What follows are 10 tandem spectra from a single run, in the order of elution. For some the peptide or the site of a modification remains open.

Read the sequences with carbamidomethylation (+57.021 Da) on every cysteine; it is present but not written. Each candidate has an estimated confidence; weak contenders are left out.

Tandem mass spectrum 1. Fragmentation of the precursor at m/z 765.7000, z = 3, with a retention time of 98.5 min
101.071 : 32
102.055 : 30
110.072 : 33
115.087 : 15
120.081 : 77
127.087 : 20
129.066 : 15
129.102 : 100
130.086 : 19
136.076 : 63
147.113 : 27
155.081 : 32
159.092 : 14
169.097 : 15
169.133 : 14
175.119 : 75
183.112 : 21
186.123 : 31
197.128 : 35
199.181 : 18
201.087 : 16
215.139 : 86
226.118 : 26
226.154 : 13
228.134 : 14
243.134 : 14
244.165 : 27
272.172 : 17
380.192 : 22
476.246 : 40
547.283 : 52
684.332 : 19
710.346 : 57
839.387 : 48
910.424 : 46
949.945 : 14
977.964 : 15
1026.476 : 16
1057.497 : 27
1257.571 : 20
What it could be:
  ELPGPQTEGKAEFAEYASVDR at M+1 (confidence 0.75)
  ELPGPQ(+0.98)TEGKAEFAEYASVDR (confidence 0.15)
The 1 Da shift has two readings: isotope or deamidation.
Marked peaks, assuming the first:
- 175.119: y1
- 476.246: y4
- 547.283: y5
- 710.346: y6
- 839.387: y7
- 910.424: y8
- 1057.497: y9
- 1257.571: y11
- 977.964: y18²⁺
- 1026.476: y19²⁺
- 243.134: b2
- 684.332: b13-NH3²⁺
- 102.055: a1
- 215.139: a2
- 127.087: int PG-CO
- 155.081: int PG
- 186.123: int GK
- 201.087: int AE
- 226.118: int PQ
- 380.192: int PGPQ
- 101.071: immonium Q
- 120.081: immonium F
- 136.076: immonium Y

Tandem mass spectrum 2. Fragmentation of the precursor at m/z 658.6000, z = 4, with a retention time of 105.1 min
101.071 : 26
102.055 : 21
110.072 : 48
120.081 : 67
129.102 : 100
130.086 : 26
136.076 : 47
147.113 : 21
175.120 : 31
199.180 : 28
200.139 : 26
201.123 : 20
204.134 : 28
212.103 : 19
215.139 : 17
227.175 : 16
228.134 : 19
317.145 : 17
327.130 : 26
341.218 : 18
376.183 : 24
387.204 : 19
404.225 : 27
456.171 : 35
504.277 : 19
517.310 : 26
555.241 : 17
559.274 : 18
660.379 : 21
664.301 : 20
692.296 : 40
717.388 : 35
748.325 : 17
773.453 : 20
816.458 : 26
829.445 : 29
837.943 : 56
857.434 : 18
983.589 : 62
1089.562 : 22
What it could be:
  TTNIELQGVPNDEVHPLLGVKGDGK at M+1 (confidence 0.90)
Marked peaks:
- 147.113: y1
- 204.134: y2
- 376.183: y4
- 504.277: y5
- 773.453: y8
- 983.589: y10
- 837.943: y16²⁺
- 317.145: b3
- 559.274: b5
- 857.434: b8
- 129.102: y1-H2O
- 130.086: y1-NH3
- 829.445: a8
- 327.130: int PND
- 456.171: int PNDE
- 555.241: int PNDEV
- 692.296: int PNDEVH
- 101.071: immonium Q
- 102.055: immonium E
- 110.072: immonium H

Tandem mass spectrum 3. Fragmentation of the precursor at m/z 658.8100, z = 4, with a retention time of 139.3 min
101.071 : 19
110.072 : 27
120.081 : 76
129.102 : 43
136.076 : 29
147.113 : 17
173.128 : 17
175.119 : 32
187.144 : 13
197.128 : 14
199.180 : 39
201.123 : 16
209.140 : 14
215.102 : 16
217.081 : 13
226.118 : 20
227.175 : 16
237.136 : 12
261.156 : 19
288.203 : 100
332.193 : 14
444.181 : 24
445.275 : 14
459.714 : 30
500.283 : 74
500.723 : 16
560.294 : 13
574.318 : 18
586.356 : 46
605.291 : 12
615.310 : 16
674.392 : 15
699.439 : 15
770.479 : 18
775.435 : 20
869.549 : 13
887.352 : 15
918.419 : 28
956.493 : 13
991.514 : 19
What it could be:
  HVSHVGWDPQN(+0.98)GFDVNNLDPDLR (confidence 0.80)
  HVSHVGWDPQ(+0.98)NGFDVNNLDPDLR (confidence 0.05)
The peaks do not settle the modification site.
Marked peaks, assuming the first:
- 175.119: y1
- 288.203: y2
- 500.283: y4
- 615.310: y5
- 237.136: b2
- 560.294: b5
- 918.419: b8
- 459.714: b8²⁺
- 209.140: a2
- 215.102: int DV
- 226.118: int PQ
- 101.071: immonium Q
- 110.072: immonium H
- 120.081: immonium F

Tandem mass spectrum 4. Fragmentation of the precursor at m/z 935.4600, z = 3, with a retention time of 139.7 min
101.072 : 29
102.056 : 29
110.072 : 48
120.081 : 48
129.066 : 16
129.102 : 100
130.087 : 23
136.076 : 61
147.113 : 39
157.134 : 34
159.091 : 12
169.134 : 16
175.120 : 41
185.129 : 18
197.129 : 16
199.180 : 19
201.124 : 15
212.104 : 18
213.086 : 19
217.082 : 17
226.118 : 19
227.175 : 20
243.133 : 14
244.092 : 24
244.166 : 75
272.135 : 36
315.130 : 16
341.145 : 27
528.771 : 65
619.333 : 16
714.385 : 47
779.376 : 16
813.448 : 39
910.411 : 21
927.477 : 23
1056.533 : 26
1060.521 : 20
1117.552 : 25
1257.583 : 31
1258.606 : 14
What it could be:
  RN(+0.98)SLLEVNEASSVSEAGPDQTFEVPK (confidence 0.90)
Marked peaks:
- 147.113: y1
- 244.166: y2
- 1060.521: y9
- 1117.552: y10
- 272.135: b2
- 714.385: b6
- 813.448: b7
- 927.477: b8
- 1056.533: b9
- 528.771: b9²⁺
- 129.102: y1-H2O
- 130.087: y1-NH3
- 1258.606: y24-NH3²⁺
- 129.066: int AG
- 169.134: int VP-CO
- 197.129: int VP
- 199.180: int LL-CO
- 201.124: int SL
- 213.086: int PD
- 217.082: int SE
- 226.118: int AGP
- 227.175: int LL
- 243.133: int LE
- 244.092: int NE
- 315.130: int NEA
- 341.145: int PDQ
- 101.072: immonium Q
- 102.056: immonium E
- 120.081: immonium F

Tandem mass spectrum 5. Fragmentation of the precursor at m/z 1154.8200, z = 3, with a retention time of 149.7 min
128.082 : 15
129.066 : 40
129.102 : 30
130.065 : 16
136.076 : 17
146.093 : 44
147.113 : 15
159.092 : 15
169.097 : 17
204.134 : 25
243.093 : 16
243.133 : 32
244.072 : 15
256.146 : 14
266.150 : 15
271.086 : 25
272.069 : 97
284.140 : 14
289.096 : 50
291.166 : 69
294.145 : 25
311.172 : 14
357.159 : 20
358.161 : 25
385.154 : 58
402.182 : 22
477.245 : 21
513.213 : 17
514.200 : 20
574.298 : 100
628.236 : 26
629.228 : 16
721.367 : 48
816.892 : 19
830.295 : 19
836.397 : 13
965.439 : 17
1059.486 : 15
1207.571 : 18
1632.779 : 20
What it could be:
  QCLEDSDAGASNEYDSSPAAWNKEDFPWSGK at M+1 (confidence 0.60)
  QCLEDSDAGASN(+0.98)EYDSSPAAWNKEDFPWSGK (confidence 0.30)
The 1 Da shift has two readings: isotope or deamidation.
Marked peaks, assuming the first:
- 147.113: y1
- 204.134: y2
- 291.166: y3
- 477.245: y4
- 574.298: y5
- 721.367: y6
- 836.397: y7
- 965.439: y8
- 1207.571: y10
- 1632.779: y14
- 816.892: y14²⁺
- 289.096: b2
- 402.182: b3
- 129.102: y1-H2O
- 271.086: b2-H2O
- 272.069: b2-NH3
- 385.154: b3-NH3
- 513.213: b4-H2O
- 514.200: b4-NH3
- 628.236: b5-H2O
- 629.228: b5-NH3
- 830.295: b7-H2O
- 129.066: int AG
- 169.097: int PA
- 243.133: int LE
- 256.146: int PW-CO
- 284.140: int PW
- 358.161: int LED
- 136.076: immonium Y
- 159.092: immonium W

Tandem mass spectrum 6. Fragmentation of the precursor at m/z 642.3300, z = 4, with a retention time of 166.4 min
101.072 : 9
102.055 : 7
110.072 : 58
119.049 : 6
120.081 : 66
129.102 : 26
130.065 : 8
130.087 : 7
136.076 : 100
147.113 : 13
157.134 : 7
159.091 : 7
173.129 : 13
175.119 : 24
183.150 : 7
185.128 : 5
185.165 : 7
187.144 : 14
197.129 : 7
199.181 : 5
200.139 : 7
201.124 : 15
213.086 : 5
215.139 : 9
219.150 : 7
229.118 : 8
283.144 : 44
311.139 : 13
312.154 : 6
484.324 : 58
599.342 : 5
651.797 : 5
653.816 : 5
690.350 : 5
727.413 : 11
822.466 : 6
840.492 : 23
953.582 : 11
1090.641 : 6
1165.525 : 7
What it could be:
  YFVESCHPDVIQHLLQDPVIR at M+1 (confidence 0.90)
Marked peaks:
- 175.119: y1
- 484.324: y4
- 599.342: y5
- 727.413: y6
- 840.492: y7
- 953.582: y8
- 1090.641: y9
- 311.139: b2
- 283.144: a2
- 197.129: int PV
- 201.124: int VE-CO
- 213.086: int PD
- 229.118: int VE
- 312.154: int PDV
- 101.072: immonium Q
- 102.055: immonium E
- 110.072: immonium H
- 120.081: immonium F
- 136.076: immonium Y

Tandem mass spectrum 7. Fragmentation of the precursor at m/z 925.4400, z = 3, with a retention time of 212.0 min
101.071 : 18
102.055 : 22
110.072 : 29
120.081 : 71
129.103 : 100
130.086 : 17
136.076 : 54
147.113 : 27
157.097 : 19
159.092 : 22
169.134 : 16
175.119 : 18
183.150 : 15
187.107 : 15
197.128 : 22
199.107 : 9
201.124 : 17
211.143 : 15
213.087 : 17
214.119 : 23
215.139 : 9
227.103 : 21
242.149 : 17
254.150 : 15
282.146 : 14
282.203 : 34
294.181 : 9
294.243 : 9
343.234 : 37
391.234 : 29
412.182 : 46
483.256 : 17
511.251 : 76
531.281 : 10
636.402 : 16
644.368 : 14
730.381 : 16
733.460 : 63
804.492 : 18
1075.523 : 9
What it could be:
  (-17.03)-QSVNVESILGNSCDPEEEAPPPVPVK (confidence 0.90)
Marked peaks:
- 147.113: y1
- 343.234: y3
- 636.402: y6
- 733.460: y7
- 804.492: y8
- 412.182: b4
- 511.251: b5
- 129.103: y1-H2O
- 130.086: y1-NH3
- 483.256: a5
- 294.181: int PPV
- 391.234: int PPPV
- 101.071: immonium Q
- 102.055: immonium E

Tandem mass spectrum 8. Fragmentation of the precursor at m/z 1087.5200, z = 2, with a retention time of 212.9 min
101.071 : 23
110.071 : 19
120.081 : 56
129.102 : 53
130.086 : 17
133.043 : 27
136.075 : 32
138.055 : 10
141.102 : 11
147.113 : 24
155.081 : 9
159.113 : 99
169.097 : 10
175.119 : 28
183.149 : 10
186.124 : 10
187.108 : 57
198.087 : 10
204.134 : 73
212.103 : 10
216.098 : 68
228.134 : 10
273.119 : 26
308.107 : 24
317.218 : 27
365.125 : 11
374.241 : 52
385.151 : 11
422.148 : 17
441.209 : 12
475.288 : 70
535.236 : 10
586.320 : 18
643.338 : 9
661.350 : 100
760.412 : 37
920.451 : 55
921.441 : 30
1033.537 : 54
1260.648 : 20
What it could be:
  SVSQGFCFNILCVGETGLGK at M+1 (confidence 0.50)
  SVSQ(+0.98)GFCFNILCVGETGLGK (confidence 0.25)
  SVSQGFCFN(+0.98)ILCVGETGLGK (confidence 0.15)
Marked peaks, assuming the first:
- 147.113: y1
- 204.134: y2
- 317.218: y3
- 374.241: y4
- 475.288: y5
- 661.350: y7
- 760.412: y8
- 920.451: y9
- 1033.537: y10
- 187.108: b2
- 129.102: y1-H2O
- 130.086: y1-NH3
- 186.124: y2-H2O
- 586.320: y6-H2O
- 643.338: y7-H2O
- 169.097: b2-H2O
- 441.209: b5-H2O
- 159.113: a2
- 198.087: int SQ-H2O
- 216.098: int SQ
- 228.134: int NI
- 273.119: int SQG
- 308.107: int FC
- 365.125: int GFC
- 422.148: int CFN
- 535.236: int CFNI
- 101.071: immonium Q
- 120.081: immonium F
- 133.043: immonium C(cam)

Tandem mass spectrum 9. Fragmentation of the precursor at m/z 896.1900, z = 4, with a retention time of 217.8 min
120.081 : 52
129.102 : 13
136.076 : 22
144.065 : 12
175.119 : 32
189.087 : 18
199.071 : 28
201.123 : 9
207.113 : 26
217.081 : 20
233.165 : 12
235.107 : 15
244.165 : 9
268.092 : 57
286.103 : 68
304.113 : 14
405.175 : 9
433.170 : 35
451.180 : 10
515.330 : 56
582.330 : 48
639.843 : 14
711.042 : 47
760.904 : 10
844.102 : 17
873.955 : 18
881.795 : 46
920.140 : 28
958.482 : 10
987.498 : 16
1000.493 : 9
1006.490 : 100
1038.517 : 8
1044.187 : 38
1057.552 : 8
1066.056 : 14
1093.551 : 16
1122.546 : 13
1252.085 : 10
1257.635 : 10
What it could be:
  DTSFLGSDDIGNIDVREPELEDLTRYDVGAIR at M+1 (confidence 0.75)
  DTSFLGSDDIGN(+0.98)IDVREPELEDLTRYDVGAIR (confidence 0.15)
The 1 Da shift has two readings: isotope or deamidation.
Marked peaks, assuming the first:
- 175.119: y1
- 515.330: y5
- 582.330: y10²⁺
- 639.843: y11²⁺
- 760.904: y13²⁺
- 873.955: y15²⁺
- 1066.056: y18²⁺
- 711.042: y18³⁺
- 844.102: y22³⁺
- 881.795: y23³⁺
- 920.140: y24³⁺
- 958.482: y25³⁺
- 987.498: y26³⁺
- 1006.490: y27³⁺
- 1044.187: y28³⁺
- 217.081: b2
- 304.113: b3
- 451.180: b4
- 1057.552: y18-NH3²⁺
- 199.071: b2-H2O
- 286.103: b3-H2O
- 433.170: b4-H2O
- 189.087: a2
- 207.113: int SF-CO
- 235.107: int SF
- 120.081: immonium F
- 136.076: immonium Y

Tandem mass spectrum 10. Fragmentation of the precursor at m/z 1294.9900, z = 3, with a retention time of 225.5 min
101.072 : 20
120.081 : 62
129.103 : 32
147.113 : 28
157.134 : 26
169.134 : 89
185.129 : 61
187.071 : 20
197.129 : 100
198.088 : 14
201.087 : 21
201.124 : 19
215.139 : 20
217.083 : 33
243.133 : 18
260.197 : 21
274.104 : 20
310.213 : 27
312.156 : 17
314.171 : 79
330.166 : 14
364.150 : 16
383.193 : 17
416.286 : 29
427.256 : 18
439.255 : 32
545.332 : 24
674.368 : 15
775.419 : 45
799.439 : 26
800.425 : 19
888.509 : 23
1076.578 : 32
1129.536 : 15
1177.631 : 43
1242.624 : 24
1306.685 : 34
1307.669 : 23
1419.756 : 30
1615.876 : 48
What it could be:
  IAELSEDDQKIFTDLQSEGFPVIETSTLTEEGVIK at M+1 (confidence 0.90)
Marked peaks:
- 147.113: y1
- 260.197: y2
- 416.286: y4
- 545.332: y5
- 674.368: y6
- 775.419: y7
- 888.509: y8
- 1076.578: y10
- 1177.631: y11
- 1306.685: y12
- 1419.756: y13
- 1615.876: y15
- 185.129: b2
- 314.171: b3
- 427.256: b4
- 1129.536: b10
- 1242.624: b11
- 129.103: y1-H2O
- 799.439: y15-H2O²⁺
- 157.134: a2
- 169.134: int PV-CO
- 187.071: int EG
- 197.129: int PV
- 201.087: int AE
- 201.124: int LS
- 215.139: int TL
- 217.083: int SE
- 243.133: int EL
- 274.104: int SEG
- 310.213: int PVI
- 312.156: int ELS-H2O
- 330.166: int ELS
- 364.150: int FTD
- 439.255: int PVIE
- 101.072: immonium Q
- 120.081: immonium F

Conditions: Sample source (organism): Homo sapiens. The peptides result from digestion with trypsin. Fragmentation | HCD.